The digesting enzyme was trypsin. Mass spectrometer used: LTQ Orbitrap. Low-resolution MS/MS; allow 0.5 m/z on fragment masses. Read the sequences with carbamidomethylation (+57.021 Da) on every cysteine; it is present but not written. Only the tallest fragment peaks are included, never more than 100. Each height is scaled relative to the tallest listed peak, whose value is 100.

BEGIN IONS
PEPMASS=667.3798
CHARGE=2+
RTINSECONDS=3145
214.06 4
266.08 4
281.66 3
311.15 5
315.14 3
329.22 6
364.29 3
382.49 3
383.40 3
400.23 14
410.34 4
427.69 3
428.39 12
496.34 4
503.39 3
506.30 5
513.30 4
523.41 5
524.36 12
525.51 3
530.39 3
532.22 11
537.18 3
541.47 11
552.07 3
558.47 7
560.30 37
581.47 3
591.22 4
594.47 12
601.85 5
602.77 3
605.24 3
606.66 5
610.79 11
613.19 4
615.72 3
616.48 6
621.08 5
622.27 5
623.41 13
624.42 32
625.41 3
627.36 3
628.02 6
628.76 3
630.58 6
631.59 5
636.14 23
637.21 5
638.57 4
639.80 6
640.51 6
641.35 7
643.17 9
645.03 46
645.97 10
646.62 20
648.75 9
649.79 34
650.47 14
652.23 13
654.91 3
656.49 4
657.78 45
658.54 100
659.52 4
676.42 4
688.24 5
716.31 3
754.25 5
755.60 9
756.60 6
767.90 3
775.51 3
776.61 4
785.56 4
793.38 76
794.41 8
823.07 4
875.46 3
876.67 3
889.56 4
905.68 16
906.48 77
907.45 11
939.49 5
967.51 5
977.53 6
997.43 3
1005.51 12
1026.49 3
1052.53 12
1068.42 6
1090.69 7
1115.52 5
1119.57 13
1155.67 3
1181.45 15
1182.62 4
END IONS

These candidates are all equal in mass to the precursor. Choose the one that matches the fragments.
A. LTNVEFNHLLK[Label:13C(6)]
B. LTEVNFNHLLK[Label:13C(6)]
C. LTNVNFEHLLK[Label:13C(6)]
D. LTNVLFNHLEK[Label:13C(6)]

Option D: LTNVLFNHLEK[Label:13C(6)]. Matched b and y fragment ions: 13 for A, 8 for B, 13 for C and 17 for D.

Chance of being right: 99%
Assigned peaks: 311.15 = b3-H2O | 329.22 = b3 | 400.23 = a4 | 428.39 = b4 | 513.30 = a5 | 524.36 = b5-NH3 | 525.51 = b5-NH3 iso1 | 532.22 = y4 | 560.30 = y9(2+) | 610.79 = y10(2+) | 658.54 = prec-H2O(2+) | 793.38 = y6 | 794.41 = y6 iso1 | 906.48 = y7 | 907.45 = y7 iso1 | 939.49 = b8 | 1005.51 = y8 | 1052.53 = b9 | 1119.57 = y9 | 1181.45 = b10 | 1182.62 = b10 iso1